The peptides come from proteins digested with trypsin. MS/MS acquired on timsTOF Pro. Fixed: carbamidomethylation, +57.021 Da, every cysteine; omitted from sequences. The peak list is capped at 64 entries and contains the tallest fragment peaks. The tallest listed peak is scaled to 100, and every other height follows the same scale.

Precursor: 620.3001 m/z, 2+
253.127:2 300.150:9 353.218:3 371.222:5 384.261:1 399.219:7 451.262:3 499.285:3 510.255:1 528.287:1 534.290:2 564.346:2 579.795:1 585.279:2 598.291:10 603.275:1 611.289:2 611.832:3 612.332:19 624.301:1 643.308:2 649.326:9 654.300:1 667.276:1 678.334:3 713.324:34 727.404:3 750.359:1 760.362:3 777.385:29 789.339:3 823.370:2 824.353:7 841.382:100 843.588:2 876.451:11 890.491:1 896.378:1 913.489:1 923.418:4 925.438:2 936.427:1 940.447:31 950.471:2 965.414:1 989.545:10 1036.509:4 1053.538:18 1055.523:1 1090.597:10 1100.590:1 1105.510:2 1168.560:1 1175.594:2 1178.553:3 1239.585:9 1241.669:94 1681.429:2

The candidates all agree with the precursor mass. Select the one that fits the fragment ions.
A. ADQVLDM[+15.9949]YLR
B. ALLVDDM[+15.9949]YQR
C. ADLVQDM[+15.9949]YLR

Chosen: C (ADLVQDM[+15.9949]YLR).

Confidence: 0.99
Matched peaks: 841.382 (y6); 713.324 (y5); 940.447 (y7); 777.385 (y6-CH4SO); 1053.538 (y8); 876.451 (y7-CH4SO); 598.291 (y4); 649.326 (y5-CH4SO); 300.150 (b3); 824.353 (y6-NH3); 399.219 (b4); 923.418 (y7-NH3); 1036.509 (y8-NH3); 789.339 (b7); 451.262 (y3); 611.289 (parent-H2O^2); 823.370 (y6-H2O); 510.255 (b5-NH3); 624.301 (b6-H2O); 1168.560 (y9)